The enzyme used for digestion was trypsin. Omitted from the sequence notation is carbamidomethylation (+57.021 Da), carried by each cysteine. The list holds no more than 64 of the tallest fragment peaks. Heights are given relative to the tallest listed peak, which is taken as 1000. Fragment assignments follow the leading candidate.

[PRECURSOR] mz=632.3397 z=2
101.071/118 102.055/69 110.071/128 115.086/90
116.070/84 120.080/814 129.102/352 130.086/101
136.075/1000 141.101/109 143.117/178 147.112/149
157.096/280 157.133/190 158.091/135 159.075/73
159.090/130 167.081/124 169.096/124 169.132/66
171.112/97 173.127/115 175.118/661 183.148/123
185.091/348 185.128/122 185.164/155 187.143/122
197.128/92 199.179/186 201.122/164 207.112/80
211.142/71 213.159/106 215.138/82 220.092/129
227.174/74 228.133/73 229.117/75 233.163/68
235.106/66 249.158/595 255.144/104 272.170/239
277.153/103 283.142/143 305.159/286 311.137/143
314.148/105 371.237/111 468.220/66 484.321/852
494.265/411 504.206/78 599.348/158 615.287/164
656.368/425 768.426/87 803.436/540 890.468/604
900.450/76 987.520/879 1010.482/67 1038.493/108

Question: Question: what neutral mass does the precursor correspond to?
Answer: Mass (neutral) 1262.665 Da, computed as (m/z − 1.00728) × 2.

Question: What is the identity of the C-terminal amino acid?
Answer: R, that is, arginine.

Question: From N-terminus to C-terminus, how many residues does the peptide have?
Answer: Residues: 11.

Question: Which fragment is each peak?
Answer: y1 +R 175.12, y2 +P 272.17, y3 +V 371.24, y4 +L 484.32, y5 +N(deam) 599.35, y6 +G 656.37, y7 +F 803.44, y8 +S 890.47, y9 +P 987.52, y9²⁺ 494.27, b2 +IY 277.15, y1-NH3 158.09, y2-NH3 255.14, a2 249.16, int. PS-CO 157.10, int. PS-H2O 167.08, int. VP-CO 169.13, int. PS 185.09, int. LV-CO 185.16, int. VP 197.13, int. N(deam)L-CO 201.12, int. SF-CO 207.11, int. LV 213.16, int. N(deam)L 229.12, int. SF 235.11, int. PSFGN(deam) 504.21, imm. F 120.08, imm. Y 136.08

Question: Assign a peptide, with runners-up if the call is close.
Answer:
1. IYPSFGN(deam)LVPR - 99%

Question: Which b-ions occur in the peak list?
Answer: b2.

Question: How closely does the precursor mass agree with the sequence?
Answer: The m/z should be 632.3402 in theory, so the error is -0.9 ppm.